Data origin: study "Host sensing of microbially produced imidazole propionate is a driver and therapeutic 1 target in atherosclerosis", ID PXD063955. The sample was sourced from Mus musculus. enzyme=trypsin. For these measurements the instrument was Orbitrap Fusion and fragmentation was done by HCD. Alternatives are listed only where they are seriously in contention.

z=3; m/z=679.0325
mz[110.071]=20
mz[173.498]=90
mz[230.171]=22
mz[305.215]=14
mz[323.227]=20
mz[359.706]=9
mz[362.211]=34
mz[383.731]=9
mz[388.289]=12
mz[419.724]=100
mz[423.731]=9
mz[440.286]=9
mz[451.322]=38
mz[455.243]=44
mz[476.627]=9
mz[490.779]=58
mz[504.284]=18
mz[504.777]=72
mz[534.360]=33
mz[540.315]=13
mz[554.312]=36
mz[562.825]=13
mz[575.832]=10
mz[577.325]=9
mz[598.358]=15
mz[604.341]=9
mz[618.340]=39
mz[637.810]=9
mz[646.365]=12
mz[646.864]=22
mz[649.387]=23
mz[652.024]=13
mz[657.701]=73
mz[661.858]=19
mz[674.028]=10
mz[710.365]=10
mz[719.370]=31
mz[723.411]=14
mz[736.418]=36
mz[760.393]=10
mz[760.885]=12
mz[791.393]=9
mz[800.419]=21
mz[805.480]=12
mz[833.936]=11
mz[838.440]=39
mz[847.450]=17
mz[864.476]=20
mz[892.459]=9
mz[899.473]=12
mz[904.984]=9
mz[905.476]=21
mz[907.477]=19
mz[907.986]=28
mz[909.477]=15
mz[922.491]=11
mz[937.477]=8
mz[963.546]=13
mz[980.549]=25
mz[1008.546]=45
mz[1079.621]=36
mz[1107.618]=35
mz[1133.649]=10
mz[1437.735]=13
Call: (+304.21)-RFDDAVVQSDM(+15.99)K(+304.21) 99%
Formula: C75[13C]14H145N19[15N]4O28S; Precursor error: +2.7 ppm; Share of listed intensity explained: 61%; Measured neutral mass: 2034.076 Da; Order not shown by the fragments: R1-D3
Assigned peaks:
305.215: cleaved tag
362.211: b3^2
419.724: b4^2
451.322: y1
455.243: b5^2
504.777: b6^2
534.360: y2-CH4SO
554.312: b7^2
598.358: y2
618.340: b8^2
649.387: y3-CH4SO
657.701: p-CH4SO^3
661.858: b9^2
710.365: b10-H2O^2
719.370: b10^2
723.411: b3
736.418: y4-CH4SO
800.419: y4
838.440: b4
864.476: y5-CH4SO
892.459: b5-NH3
909.477: b5
963.546: y6-CH4SO
980.549: a6
1008.546: b6
1079.621: a7
1107.618: b7
1133.649: y8-CH4SO
1437.735: b10